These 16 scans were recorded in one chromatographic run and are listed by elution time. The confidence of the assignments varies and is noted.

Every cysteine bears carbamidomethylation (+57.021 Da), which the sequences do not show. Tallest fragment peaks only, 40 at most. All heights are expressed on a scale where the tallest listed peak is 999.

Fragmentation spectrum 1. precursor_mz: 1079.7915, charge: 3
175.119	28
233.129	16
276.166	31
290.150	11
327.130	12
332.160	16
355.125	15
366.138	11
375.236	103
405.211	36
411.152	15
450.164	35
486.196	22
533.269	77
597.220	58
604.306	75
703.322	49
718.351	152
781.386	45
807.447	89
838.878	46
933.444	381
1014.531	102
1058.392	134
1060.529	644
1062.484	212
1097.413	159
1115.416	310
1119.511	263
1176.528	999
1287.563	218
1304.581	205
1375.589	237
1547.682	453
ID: EPDSGEGEGEAGPYALEN[Deamidated]GAQGGESQNAQETR at M+2
How sure: 0.90
Elemental formula: C129H195N39O59 | Monoisotopic mass: 3234.3457 Da | Cleavages seen: 15 of 31 | Neutral mass: 3236.353 Da (M+2 peak)
Fragment assignments:
175.119	28 (y_1)
233.129	16 (none)
276.166	31 (y_2)
290.150	11 (none)
327.130	12 (none)
332.160	16 (internal PYA)
355.125	15 (none)
366.138	11 (none)
375.236	103 (none)
405.211	36 (y_3)
411.152	15 (b_4-H2O)
450.164	35 (none)
486.196	22 (none)
533.269	77 (y_4)
597.220	58 (b_6-H2O)
604.306	75 (y_5)
703.322	49 (none)
718.351	152 (y_6)
781.386	45 (none)
807.447	89 (none)
838.878	46 (none)
933.444	381 (y_8)
1014.531	102 (none)
1058.392	134 (b_11)
1060.529	644 (none)
1062.484	212 (y_9)
1097.413	159 (b_12-H2O)
1115.416	310 (b_12)
1119.511	263 (y_10)
1176.528	999 (y_11)
1287.563	218 (y_12-NH3)
1304.581	205 (y_12)
1375.589	237 (y_27++)
1547.682	453 (y_15)

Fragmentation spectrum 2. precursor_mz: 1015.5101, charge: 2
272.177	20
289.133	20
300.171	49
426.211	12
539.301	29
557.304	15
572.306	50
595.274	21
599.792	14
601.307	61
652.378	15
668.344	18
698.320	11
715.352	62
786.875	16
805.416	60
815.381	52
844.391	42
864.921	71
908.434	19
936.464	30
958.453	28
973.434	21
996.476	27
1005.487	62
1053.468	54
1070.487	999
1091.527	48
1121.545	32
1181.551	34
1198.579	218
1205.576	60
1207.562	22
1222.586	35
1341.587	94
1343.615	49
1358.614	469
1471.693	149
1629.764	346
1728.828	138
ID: LWVGTICKPEENPNTNR at M+2
How sure: 0.99
Elemental formula: C87H138N26O28S | Monoisotopic mass: 2026.9895 Da | Cleavages seen: 11 of 16 | Neutral mass: 2029.006 Da (M+2 peak)
Fragment assignments:
272.177	20 (a_2)
289.133	20 (internal CK)
300.171	49 (b_2)
426.211	12 (none)
539.301	29 (b_5-H2O)
557.304	15 (b_5)
572.306	50 (none)
595.274	21 (none)
599.792	14 (y_10++)
601.307	61 (y_5)
652.378	15 (b_6-H2O)
668.344	18 (none)
698.320	11 (y_6-NH3)
715.352	62 (y_6)
786.875	16 (y_13++)
805.416	60 (none)
815.381	52 (y_14++)
844.391	42 (y_7)
864.921	71 (y_15++)
908.434	19 (none)
936.464	30 (none)
958.453	28 (none)
973.434	21 (y_8)
996.476	27 (none)
1005.487	62 (precursor-H2O++)
1053.468	54 (y_9-NH3)
1070.487	999 (y_9)
1091.527	48 (none)
1121.545	32 (none)
1181.551	34 (y_10-NH3)
1198.579	218 (y_10)
1205.576	60 (none)
1207.562	22 (none)
1222.586	35 (none)
1341.587	94 (y_11-NH3)
1343.615	49 (none)
1358.614	469 (y_11)
1471.693	149 (y_12)
1629.764	346 (y_14)
1728.828	138 (y_15)

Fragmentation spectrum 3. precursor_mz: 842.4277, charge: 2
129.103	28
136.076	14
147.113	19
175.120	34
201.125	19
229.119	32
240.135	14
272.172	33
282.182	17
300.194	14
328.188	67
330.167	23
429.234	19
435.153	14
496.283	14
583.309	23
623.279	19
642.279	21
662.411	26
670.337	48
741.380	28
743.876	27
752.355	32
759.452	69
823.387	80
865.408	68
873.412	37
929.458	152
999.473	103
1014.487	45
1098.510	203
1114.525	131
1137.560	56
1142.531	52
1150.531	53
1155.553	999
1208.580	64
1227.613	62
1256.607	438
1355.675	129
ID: LDVVTPESTASSTFTK at M+1
How sure: 0.99
Elemental formula: C73H119N17O28 | Monoisotopic mass: 1681.8410 Da | Cleavages seen: 10 of 15 | Neutral mass: 1682.841 Da (M+1 peak)
Fragment assignments:
129.103	28 (y_1-H2O)
136.076	14 (none)
147.113	19 (y_1)
175.120	34 (none)
201.125	19 (a_2)
229.119	32 (b_2)
240.135	14 (none)
272.172	33 (none)
282.182	17 (none)
300.194	14 (a_3)
328.188	67 (b_3)
330.167	23 (none)
429.234	19 (none)
435.153	14 (none)
496.283	14 (y_4)
583.309	23 (y_5)
623.279	19 (none)
642.279	21 (none)
662.411	26 (none)
670.337	48 (y_6)
741.380	28 (y_7)
743.876	27 (none)
752.355	32 (none)
759.452	69 (none)
823.387	80 (none)
865.408	68 (none)
873.412	37 (none)
929.458	152 (y_9)
999.473	103 (none)
1014.487	45 (none)
1098.510	203 (none)
1114.525	131 (none)
1137.560	56 (none)
1142.531	52 (none)
1150.531	53 (none)
1155.553	999 (y_11)
1208.580	64 (none)
1227.613	62 (none)
1256.607	438 (y_12)
1355.675	129 (y_13)

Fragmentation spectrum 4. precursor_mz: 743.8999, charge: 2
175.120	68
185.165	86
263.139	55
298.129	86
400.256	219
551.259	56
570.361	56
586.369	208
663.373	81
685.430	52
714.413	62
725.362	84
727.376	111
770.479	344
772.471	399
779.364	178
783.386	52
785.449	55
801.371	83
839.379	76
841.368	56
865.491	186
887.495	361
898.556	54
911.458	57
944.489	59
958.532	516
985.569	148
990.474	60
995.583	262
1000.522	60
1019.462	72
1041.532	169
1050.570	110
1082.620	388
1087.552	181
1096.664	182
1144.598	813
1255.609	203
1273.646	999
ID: IVEGEADSVGALGLR at M+1
How sure: 0.99
Elemental formula: C63H108N18O23 | Monoisotopic mass: 1484.7835 Da | Cleavages seen: 8 of 14 | Neutral mass: 1485.785 Da (M+1 peak)
Fragment assignments:
175.120	68 (y_1)
185.165	86 (a_2)
263.139	55 (none)
298.129	86 (none)
400.256	219 (none)
551.259	56 (none)
570.361	56 (none)
586.369	208 (y_6)
663.373	81 (none)
685.430	52 (y_7)
714.413	62 (none)
725.362	84 (none)
727.376	111 (none)
770.479	344 (none)
772.471	399 (y_8)
779.364	178 (none)
783.386	52 (none)
785.449	55 (none)
801.371	83 (b_8)
839.379	76 (none)
841.368	56 (none)
865.491	186 (none)
887.495	361 (y_9)
898.556	54 (none)
911.458	57 (none)
944.489	59 (none)
958.532	516 (y_10)
985.569	148 (none)
990.474	60 (none)
995.583	262 (none)
1000.522	60 (none)
1019.462	72 (none)
1041.532	169 (none)
1050.570	110 (none)
1082.620	388 (none)
1087.552	181 (none)
1096.664	182 (none)
1144.598	813 (y_12)
1255.609	203 (none)
1273.646	999 (y_13)

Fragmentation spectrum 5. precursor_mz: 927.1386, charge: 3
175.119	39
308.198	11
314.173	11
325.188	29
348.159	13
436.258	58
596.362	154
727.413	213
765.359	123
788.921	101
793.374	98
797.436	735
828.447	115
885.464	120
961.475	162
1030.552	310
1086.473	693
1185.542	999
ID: LDDDNRVEEVPPLQQTTTPEIVGGR at M+1
How sure: 0.90
Elemental formula: C117H192N34O44 | Monoisotopic mass: 2777.3832 Da | Cleavages seen: 5 of 24 | Neutral mass: 2778.394 Da (M+1 peak)
Fragment assignments:
175.119	39 (y_1)
308.198	11 (internal PPL)
314.173	11 (none)
325.188	29 (none)
348.159	13 (none)
436.258	58 (internal PPLQ)
596.362	154 (none)
727.413	213 (y_7)
765.359	123 (none)
788.921	101 (y_15-NH3++)
793.374	98 (none)
797.436	735 (y_15++)
828.447	115 (none)
885.464	120 (none)
961.475	162 (none)
1030.552	310 (y_10)
1086.473	693 (b_9)
1185.542	999 (b_10)

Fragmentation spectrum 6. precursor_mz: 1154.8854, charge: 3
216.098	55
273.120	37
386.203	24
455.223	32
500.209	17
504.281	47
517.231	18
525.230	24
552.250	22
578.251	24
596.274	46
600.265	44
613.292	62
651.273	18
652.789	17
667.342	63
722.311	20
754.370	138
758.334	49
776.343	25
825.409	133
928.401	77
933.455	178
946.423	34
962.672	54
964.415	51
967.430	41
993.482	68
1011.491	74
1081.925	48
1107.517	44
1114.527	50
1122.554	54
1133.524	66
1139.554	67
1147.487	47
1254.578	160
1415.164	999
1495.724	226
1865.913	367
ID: NTGLSSAPSSSSATSASTPASDLKDQWASYGGGVSK at M+3
How sure: 0.90
Elemental formula: C144H227N41O58 | Monoisotopic mass: 3458.6074 Da | Cleavages seen: 12 of 35 | Neutral mass: 3461.634 Da (M+3 peak)
Fragment assignments:
216.098	55 (b_2)
273.120	37 (b_3)
386.203	24 (b_4)
455.223	32 (b_5-H2O)
500.209	17 (none)
504.281	47 (y_6)
517.231	18 (none)
525.230	24 (none)
552.250	22 (none)
578.251	24 (none)
596.274	46 (none)
600.265	44 (none)
613.292	62 (b_7-H2O)
651.273	18 (none)
652.789	17 (none)
667.342	63 (y_7)
722.311	20 (none)
754.370	138 (y_8)
758.334	49 (none)
776.343	25 (none)
825.409	133 (y_9)
928.401	77 (none)
933.455	178 (y_18++)
946.423	34 (none)
962.672	54 (none)
964.415	51 (none)
967.430	41 (none)
993.482	68 (y_10-H2O)
1011.491	74 (y_10)
1081.925	48 (none)
1107.517	44 (none)
1114.527	50 (none)
1122.554	54 (none)
1133.524	66 (none)
1139.554	67 (y_11)
1147.487	47 (none)
1254.578	160 (y_12)
1415.164	999 (y_29++)
1495.724	226 (none)
1865.913	367 (y_18)

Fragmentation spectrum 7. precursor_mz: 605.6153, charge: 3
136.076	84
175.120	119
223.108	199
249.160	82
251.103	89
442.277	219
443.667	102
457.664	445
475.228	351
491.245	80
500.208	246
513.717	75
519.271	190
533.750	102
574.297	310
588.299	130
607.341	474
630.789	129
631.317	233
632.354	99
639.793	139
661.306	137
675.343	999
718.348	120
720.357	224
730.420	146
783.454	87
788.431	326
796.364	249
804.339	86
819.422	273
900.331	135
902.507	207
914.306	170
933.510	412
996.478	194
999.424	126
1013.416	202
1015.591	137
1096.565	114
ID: SYELPDGNIITVGNER + a calcium ion in place of two protons (+37.947 Da) (site open)
How sure: 0.90
Neutral mass: 1813.824 Da
Fragment assignments:
136.076	84 (immonium Y)
175.120	119 (y_1)
223.108	199 (a_2)
249.160	82 (none)
251.103	89 (b_2)
442.277	219 (none)
443.667	102 (none)
457.664	445 (none)
475.228	351 (y_4)
491.245	80 (none)
500.208	246 (none)
513.717	75 (none)
519.271	190 (none)
533.750	102 (none)
574.297	310 (y_5)
588.299	130 (none)
607.341	474 (none)
630.789	129 (none)
631.317	233 (none)
632.354	99 (none)
639.793	139 (none)
661.306	137 (none)
675.343	999 (y_6)
718.348	120 (y_13++)
720.357	224 (none)
730.420	146 (none)
783.454	87 (none)
788.431	326 (y_7)
796.364	249 (none)
804.339	86 (none)
819.422	273 (none)
900.331	135 (none)
902.507	207 (none)
914.306	170 (none)
933.510	412 (none)
996.478	194 (none)
999.424	126 (none)
1013.416	202 (none)
1015.591	137 (none)
1096.565	114 (none)

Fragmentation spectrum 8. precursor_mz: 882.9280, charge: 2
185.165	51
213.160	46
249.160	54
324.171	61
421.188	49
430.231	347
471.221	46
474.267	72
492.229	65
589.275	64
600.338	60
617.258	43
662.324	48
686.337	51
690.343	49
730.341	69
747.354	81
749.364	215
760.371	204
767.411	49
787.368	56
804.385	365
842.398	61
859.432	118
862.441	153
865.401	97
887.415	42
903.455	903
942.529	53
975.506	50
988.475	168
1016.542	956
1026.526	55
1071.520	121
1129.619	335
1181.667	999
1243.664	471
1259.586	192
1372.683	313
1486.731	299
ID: VLLDGM[Oxidation]MEVCGLPADK at M+1
How sure: 0.45
Also possible: VLLDGMM[Oxidation]EVCGLPADK at M+1 (confidence 0.45)
The site of the modification is ambiguous.
Neutral mass: 1763.841 Da (M+1 peak)
Fragment assignments for the leading candidate:
185.165	51 (a_2)
213.160	46 (b_2)
249.160	54 (none)
324.171	61 (none)
421.188	49 (none)
430.231	347 (y_4)
471.221	46 (none)
474.267	72 (none)
492.229	65 (none)
589.275	64 (none)
600.338	60 (y_6)
617.258	43 (none)
662.324	48 (none)
686.337	51 (none)
690.343	49 (none)
730.341	69 (none)
747.354	81 (none)
749.364	215 (none)
760.371	204 (y_7)
767.411	49 (none)
787.368	56 (none)
804.385	365 (none)
842.398	61 (y_8-NH3)
859.432	118 (y_8)
862.441	153 (none)
865.401	97 (none)
887.415	42 (b_8-H2O)
903.455	903 (none)
942.529	53 (none)
975.506	50 (none)
988.475	168 (y_9)
1016.542	956 (none)
1026.526	55 (none)
1071.520	121 (none)
1129.619	335 (none)
1181.667	999 (none)
1243.664	471 (none)
1259.586	192 (y_12-CH4SO)
1372.683	313 (none)
1486.731	299 (none)

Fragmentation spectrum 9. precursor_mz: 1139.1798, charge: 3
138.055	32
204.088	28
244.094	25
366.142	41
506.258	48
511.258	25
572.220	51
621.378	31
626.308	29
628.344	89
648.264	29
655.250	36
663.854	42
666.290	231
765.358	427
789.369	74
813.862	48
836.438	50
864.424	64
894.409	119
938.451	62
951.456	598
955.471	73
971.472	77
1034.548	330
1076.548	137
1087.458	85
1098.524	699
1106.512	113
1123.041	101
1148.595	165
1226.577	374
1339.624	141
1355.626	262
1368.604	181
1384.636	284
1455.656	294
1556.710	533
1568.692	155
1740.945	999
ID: QMYEEGIRDYVAQM[Oxidation]GASNEQFSVVCTETR at M+1
How sure: 0.85
Elemental formula: C142H220N40O52S3 | Monoisotopic mass: 3413.4962 Da | Cleavages seen: 11 of 28 | Neutral mass: 3414.518 Da (M+1 peak)
Fragment assignments:
138.055	32 (none)
204.088	28 (none)
244.094	25 (internal NE)
366.142	41 (none)
506.258	48 (y_4)
511.258	25 (none)
572.220	51 (none)
621.378	31 (none)
626.308	29 (none)
628.344	89 (none)
648.264	29 (none)
655.250	36 (none)
663.854	42 (none)
666.290	231 (y_5)
765.358	427 (y_6)
789.369	74 (none)
813.862	48 (none)
836.438	50 (none)
864.424	64 (y_7)
894.409	119 (none)
938.451	62 (none)
951.456	598 (y_8)
955.471	73 (none)
971.472	77 (none)
1034.548	330 (none)
1076.548	137 (none)
1087.458	85 (none)
1098.524	699 (y_9)
1106.512	113 (none)
1123.041	101 (none)
1148.595	165 (none)
1226.577	374 (y_10)
1339.624	141 (none)
1355.626	262 (y_11)
1368.604	181 (none)
1384.636	284 (b_11)
1455.656	294 (b_12)
1556.710	533 (y_13)
1568.692	155 (none)
1740.945	999 (none)

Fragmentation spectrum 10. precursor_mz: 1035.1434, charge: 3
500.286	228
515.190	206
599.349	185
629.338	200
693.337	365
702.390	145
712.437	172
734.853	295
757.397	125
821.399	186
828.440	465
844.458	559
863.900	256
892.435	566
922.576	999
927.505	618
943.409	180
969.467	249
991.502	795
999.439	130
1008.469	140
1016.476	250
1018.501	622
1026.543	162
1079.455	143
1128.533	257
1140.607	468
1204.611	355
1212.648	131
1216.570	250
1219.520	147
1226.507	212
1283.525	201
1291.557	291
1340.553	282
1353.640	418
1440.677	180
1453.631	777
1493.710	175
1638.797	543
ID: YSTAYAATQ[Deamidated]LFASSEASHAEGDPLAEASTR
How sure: 0.35
Also possible: YSTAYAATQLFASSEASHAEGDPLAEASTR at M+1 (confidence 0.20)
A deamidated peptide is hard to tell from a heavier isotope of the unmodified one.
Neutral mass: 3102.408 Da
Fragment assignments for the leading candidate:
500.286	228 (none)
515.190	206 (none)
599.349	185 (none)
629.338	200 (none)
693.337	365 (none)
702.390	145 (none)
712.437	172 (none)
734.853	295 (none)
757.397	125 (none)
821.399	186 (none)
828.440	465 (none)
844.458	559 (y_8)
863.900	256 (none)
892.435	566 (none)
922.576	999 (none)
927.505	618 (none)
943.409	180 (none)
969.467	249 (none)
991.502	795 (none)
999.439	130 (none)
1008.469	140 (y_20-NH3++)
1016.476	250 (none)
1018.501	622 (none)
1026.543	162 (none)
1079.455	143 (none)
1128.533	257 (y_11-NH3)
1140.607	468 (none)
1204.611	355 (none)
1212.648	131 (none)
1216.570	250 (y_12)
1219.520	147 (none)
1226.507	212 (none)
1283.525	201 (none)
1291.557	291 (none)
1340.553	282 (none)
1353.640	418 (y_13)
1440.677	180 (y_14)
1453.631	777 (none)
1493.710	175 (y_15-H2O)
1638.797	543 (none)

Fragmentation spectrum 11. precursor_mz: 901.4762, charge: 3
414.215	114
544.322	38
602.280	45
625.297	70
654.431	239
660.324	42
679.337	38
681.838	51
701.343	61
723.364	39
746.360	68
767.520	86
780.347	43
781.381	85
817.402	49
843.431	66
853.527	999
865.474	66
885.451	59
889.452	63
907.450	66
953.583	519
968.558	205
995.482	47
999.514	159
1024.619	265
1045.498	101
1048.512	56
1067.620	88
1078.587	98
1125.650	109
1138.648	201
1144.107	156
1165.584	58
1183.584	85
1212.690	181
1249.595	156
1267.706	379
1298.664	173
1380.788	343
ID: YIHMGVLANPSHLEAVDPLVIGQAR at M+2
How sure: 0.90
Elemental formula: C121H194N34O34S | Monoisotopic mass: 2699.4217 Da | Cleavages seen: 14 of 24 | Neutral mass: 2701.407 Da (M+2 peak)
Fragment assignments:
414.215	114 (b_3)
544.322	38 (y_5)
602.280	45 (b_5)
625.297	70 (none)
654.431	239 (none)
660.324	42 (none)
679.337	38 (none)
681.838	51 (none)
701.343	61 (b_6)
723.364	39 (none)
746.360	68 (none)
767.520	86 (none)
780.347	43 (none)
781.381	85 (none)
817.402	49 (b_15++)
843.431	66 (none)
853.527	999 (y_8)
865.474	66 (none)
885.451	59 (b_8)
889.452	63 (none)
907.450	66 (none)
953.583	519 (none)
968.558	205 (y_9)
995.482	47 (none)
999.514	159 (b_9)
1024.619	265 (none)
1045.498	101 (none)
1048.512	56 (none)
1067.620	88 (y_10)
1078.587	98 (y_21++)
1125.650	109 (none)
1138.648	201 (y_11)
1144.107	156 (y_22++)
1165.584	58 (b_11-H2O)
1183.584	85 (b_11)
1212.690	181 (none)
1249.595	156 (none)
1267.706	379 (y_12)
1298.664	173 (none)
1380.788	343 (y_13)

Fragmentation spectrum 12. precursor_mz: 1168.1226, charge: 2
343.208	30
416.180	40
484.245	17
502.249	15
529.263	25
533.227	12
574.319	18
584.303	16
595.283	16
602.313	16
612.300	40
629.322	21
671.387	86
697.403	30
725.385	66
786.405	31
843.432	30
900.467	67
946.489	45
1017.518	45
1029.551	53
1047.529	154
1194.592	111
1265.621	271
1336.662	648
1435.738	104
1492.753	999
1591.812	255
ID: TITGEQLVGVAAFFGGDSQLPAR at M+1
How sure: 0.90
Elemental formula: C104H164N28O33 | Monoisotopic mass: 2333.2016 Da | Cleavages seen: 13 of 22 | Neutral mass: 2334.231 Da (M+1 peak)
Fragment assignments:
343.208	30 (y_3)
416.180	40 (internal TGEQ)
484.245	17 (b_5-H2O)
502.249	15 (b_5)
529.263	25 (none)
533.227	12 (none)
574.319	18 (none)
584.303	16 (none)
595.283	16 (none)
602.313	16 (none)
612.300	40 (b_6-H2O)
629.322	21 (none)
671.387	86 (y_6)
697.403	30 (none)
725.385	66 (b_7-H2O)
786.405	31 (y_7)
843.432	30 (y_8)
900.467	67 (y_9)
946.489	45 (none)
1017.518	45 (none)
1029.551	53 (none)
1047.529	154 (y_10)
1194.592	111 (y_11)
1265.621	271 (y_12)
1336.662	648 (y_13)
1435.738	104 (y_14)
1492.753	999 (y_15)
1591.812	255 (y_16)

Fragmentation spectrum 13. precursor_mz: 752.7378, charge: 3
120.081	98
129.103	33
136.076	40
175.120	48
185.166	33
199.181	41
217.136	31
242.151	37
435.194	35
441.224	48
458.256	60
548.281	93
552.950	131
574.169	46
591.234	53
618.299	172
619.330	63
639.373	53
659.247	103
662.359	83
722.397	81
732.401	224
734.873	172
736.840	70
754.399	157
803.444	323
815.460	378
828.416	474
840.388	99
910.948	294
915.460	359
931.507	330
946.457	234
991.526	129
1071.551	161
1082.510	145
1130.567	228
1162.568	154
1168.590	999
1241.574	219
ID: ILVEAIEFATPGVSPLCPWR at M+1
How sure: 0.90
Elemental formula: C105H163N25O28S | Monoisotopic mass: 2254.1820 Da | Cleavages seen: 6 of 19 | Neutral mass: 2255.192 Da (M+1 peak)
Fragment assignments:
120.081	98 (immonium F)
129.103	33 (none)
136.076	40 (none)
175.120	48 (y_1)
185.166	33 (none)
199.181	41 (a_2)
217.136	31 (none)
242.151	37 (none)
435.194	35 (none)
441.224	48 (y_3-NH3)
458.256	60 (y_3)
548.281	93 (none)
552.950	131 (none)
574.169	46 (none)
591.234	53 (none)
618.299	172 (none)
619.330	63 (none)
639.373	53 (none)
659.247	103 (none)
662.359	83 (none)
722.397	81 (none)
732.401	224 (none)
734.873	172 (none)
736.840	70 (none)
754.399	157 (none)
803.444	323 (none)
815.460	378 (none)
828.416	474 (y_6)
840.388	99 (none)
910.948	294 (none)
915.460	359 (y_7)
931.507	330 (none)
946.457	234 (none)
991.526	129 (none)
1071.551	161 (y_9)
1082.510	145 (none)
1130.567	228 (none)
1162.568	154 (none)
1168.590	999 (y_10)
1241.574	219 (none)

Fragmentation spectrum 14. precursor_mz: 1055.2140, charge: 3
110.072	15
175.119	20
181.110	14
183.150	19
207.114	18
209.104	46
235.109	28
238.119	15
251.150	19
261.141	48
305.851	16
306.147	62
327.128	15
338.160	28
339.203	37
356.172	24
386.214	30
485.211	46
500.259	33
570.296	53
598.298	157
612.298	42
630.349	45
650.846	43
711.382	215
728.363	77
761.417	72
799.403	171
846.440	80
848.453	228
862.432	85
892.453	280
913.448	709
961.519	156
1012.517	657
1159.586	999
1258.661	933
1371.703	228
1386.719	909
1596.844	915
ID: HAFEIIHLM[Oxidation]TDKNPIQVFVNAVENGGPR at M+1
How sure: 0.90
Also possible: HAFEIIHLM[Oxidation]TDKN[Deamidated]PIQVFVNAVENGGPR (confidence 0.05)
A deamidated peptide is hard to tell from a heavier isotope of the unmodified one.
Elemental formula: C141H220N40O41S | Monoisotopic mass: 3161.6080 Da | Cleavages seen: 18 of 27 | Neutral mass: 3162.620 Da (M+1 peak)
Fragment assignments for the leading candidate:
110.072	15 (immonium H)
175.119	20 (y_1)
181.110	14 (a_2)
183.150	19 (none)
207.114	18 (none)
209.104	46 (b_2)
235.109	28 (none)
238.119	15 (none)
251.150	19 (internal IH)
261.141	48 (none)
305.851	16 (none)
306.147	62 (y_6-H2O++)
327.128	15 (none)
338.160	28 (b_3-H2O)
339.203	37 (internal PIQ)
356.172	24 (b_3)
386.214	30 (y_4)
485.211	46 (b_4)
500.259	33 (y_5)
570.296	53 (none)
598.298	157 (b_5)
612.298	42 (none)
630.349	45 (none)
650.846	43 (none)
711.382	215 (b_6)
728.363	77 (y_7)
761.417	72 (none)
799.403	171 (y_8)
846.440	80 (none)
848.453	228 (b_7)
862.432	85 (none)
892.453	280 (none)
913.448	709 (y_9)
961.519	156 (b_8)
1012.517	657 (y_10)
1159.586	999 (y_11)
1258.661	933 (y_12)
1371.703	228 (none)
1386.719	909 (y_13)
1596.844	915 (y_15)

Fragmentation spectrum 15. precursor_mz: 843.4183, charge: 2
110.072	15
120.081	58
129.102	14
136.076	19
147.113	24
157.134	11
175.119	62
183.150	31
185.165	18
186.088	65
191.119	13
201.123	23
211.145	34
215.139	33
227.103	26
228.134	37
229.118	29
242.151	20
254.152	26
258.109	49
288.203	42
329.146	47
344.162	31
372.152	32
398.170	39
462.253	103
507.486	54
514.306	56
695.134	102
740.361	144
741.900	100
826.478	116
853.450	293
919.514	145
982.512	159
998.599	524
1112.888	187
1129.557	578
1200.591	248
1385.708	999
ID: ANLDAAFELFMSEVK at M+1
How sure: 0.99
Elemental formula: C76H117N17O24S | Monoisotopic mass: 1683.8178 Da | Cleavages seen: 7 of 14 | Neutral mass: 1684.822 Da (M+1 peak)
Fragment assignments:
110.072	15 (none)
120.081	58 (immonium F)
129.102	14 (y_1-H2O)
136.076	19 (none)
147.113	24 (y_1)
157.134	11 (none)
175.119	62 (none)
183.150	31 (none)
185.165	18 (none)
186.088	65 (b_2)
191.119	13 (none)
201.123	23 (none)
211.145	34 (none)
215.139	33 (none)
227.103	26 (none)
228.134	37 (none)
229.118	29 (none)
242.151	20 (none)
254.152	26 (none)
258.109	49 (internal DAA)
288.203	42 (none)
329.146	47 (none)
344.162	31 (none)
372.152	32 (none)
398.170	39 (none)
462.253	103 (y_4)
507.486	54 (none)
514.306	56 (none)
695.134	102 (none)
740.361	144 (y_6)
741.900	100 (none)
826.478	116 (none)
853.450	293 (y_7)
919.514	145 (none)
982.512	159 (none)
998.599	524 (none)
1112.888	187 (none)
1129.557	578 (y_9)
1200.591	248 (y_10)
1385.708	999 (none)

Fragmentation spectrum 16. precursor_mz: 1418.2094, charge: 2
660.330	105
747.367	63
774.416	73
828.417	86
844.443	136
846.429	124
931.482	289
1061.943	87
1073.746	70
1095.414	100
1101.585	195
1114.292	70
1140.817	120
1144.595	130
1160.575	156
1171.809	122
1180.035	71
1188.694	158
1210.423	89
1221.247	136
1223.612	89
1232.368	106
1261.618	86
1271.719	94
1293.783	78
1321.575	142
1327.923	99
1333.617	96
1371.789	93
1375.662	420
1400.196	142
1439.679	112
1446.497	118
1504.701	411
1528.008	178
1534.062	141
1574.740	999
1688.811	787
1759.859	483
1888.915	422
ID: AFADALTGVVEALAENCGLSAIEEVQR at M+2
How sure: 0.90
Elemental formula: C121H197N33O43S | Monoisotopic mass: 2832.3964 Da | Cleavages seen: 12 of 26 | Neutral mass: 2834.404 Da (M+2 peak)
Fragment assignments:
660.330	105 (y_5)
747.367	63 (b_8)
774.416	73 (none)
828.417	86 (b_9-H2O)
844.443	136 (y_7)
846.429	124 (b_9)
931.482	289 (y_8)
1061.943	87 (none)
1073.746	70 (none)
1095.414	100 (none)
1101.585	195 (y_10)
1114.292	70 (none)
1140.817	120 (none)
1144.595	130 (none)
1160.575	156 (none)
1171.809	122 (none)
1180.035	71 (none)
1188.694	158 (none)
1210.423	89 (none)
1221.247	136 (none)
1223.612	89 (none)
1232.368	106 (none)
1261.618	86 (y_11)
1271.719	94 (none)
1293.783	78 (none)
1321.575	142 (none)
1327.923	99 (none)
1333.617	96 (none)
1371.789	93 (none)
1375.662	420 (y_12)
1400.196	142 (none)
1439.679	112 (none)
1446.497	118 (none)
1504.701	411 (y_13)
1528.008	178 (none)
1534.062	141 (none)
1574.740	999 (none)
1688.811	787 (y_15)
1759.859	483 (y_16)
1888.915	422 (y_17)

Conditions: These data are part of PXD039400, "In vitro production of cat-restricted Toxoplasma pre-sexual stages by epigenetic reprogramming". Organisms in this study: Homo sapiens and Toxoplasma gondii RH. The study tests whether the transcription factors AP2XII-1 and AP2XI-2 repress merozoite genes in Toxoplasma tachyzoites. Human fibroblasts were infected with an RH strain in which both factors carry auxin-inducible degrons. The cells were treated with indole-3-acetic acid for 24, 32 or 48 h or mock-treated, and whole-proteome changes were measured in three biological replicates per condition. Conditions of this sample: strain: RH AP2XII-1 mAID / AP2XI-2 mAID; material: infected human foreskin fibroblast cells; genotype: AP2XII-1 and AP2XI-2 conditional double knockdown (auxin-inducible degron); treatment: indole-3-acetic acid (AP2 depletion); time: 48 h; medium: DMEM with 10% fetal bovine serum. enzyme=trypsin. These spectra were measured on Q Exactive HF.